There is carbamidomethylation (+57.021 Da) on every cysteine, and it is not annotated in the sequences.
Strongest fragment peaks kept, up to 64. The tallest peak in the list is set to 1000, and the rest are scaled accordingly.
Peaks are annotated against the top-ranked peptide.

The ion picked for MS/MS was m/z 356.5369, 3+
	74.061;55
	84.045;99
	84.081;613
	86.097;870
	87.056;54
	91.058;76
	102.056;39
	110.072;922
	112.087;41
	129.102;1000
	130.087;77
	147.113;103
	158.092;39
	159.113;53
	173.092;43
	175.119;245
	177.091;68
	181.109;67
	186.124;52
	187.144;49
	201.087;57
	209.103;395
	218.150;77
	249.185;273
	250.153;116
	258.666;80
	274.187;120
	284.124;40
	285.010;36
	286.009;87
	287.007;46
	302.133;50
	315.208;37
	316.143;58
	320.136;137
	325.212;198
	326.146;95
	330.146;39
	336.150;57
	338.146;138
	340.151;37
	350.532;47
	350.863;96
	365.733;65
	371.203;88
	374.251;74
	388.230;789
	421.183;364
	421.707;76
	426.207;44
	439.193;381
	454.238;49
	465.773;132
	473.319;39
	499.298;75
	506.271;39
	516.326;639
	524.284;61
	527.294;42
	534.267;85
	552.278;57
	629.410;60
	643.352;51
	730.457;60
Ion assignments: y_1 = 175.119 | y_2 = 274.187 | y_3 = 388.230 | y_4 = 516.326 | y_4^2 = 258.666 | y_5 = 629.410 | y_5^2 = 315.208 | y_6 = 730.457 | y_6^2 = 365.733 | y_8^2 = 465.773 | b_2 = 209.103 | b_3 = 338.146 | b_4 = 439.193 | b_5 = 552.278 | y_1-NH3 = 158.092 | y_3-NH3 = 371.203 | y_4-NH3 = 499.298 | y_4-NH3^2 = 250.153 | b_3-H2O = 320.136 | b_4-H2O = 421.183 | b_5-H2O = 534.267 | a_2 = 181.109 | a_5 = 524.284 | parent-H2O^3 = 350.532 | parent-NH3^3 = 350.863 | int(AE-CO) = 173.092 | int(AE) = 201.087 | int(AET-H2O) = 284.124 | int(AET) = 302.133 | immonium T = 74.061 | immonium E-H2O = 84.045 | immonium K-NH3 = 84.081 | immonium L/I = 86.097 | immonium N = 87.056 | immonium E = 102.056 | immonium H = 110.072 | immonium R-NH3 = 112.087
Rank 1: HAETIKNVR [0.99]
Formula: C45H78N16O14; Theoretical neutral mass: 1066.5883 Da; Backbone bonds with an ion: 8 of 8; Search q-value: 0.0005; From protein: Pyruvate kinase PKM (PKM, P14618); Protein's organism: Homo sapiens; Observed mass: 1066.589 Da; Residues whose order the peaks leave open: none

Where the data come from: The material is from Homo sapiens. Sample conditions: material: healthy skin; clinical group: healthy volunteer. Digestion protease: trypsin. MS instrument: Q Exactive | fragmentation: HCD.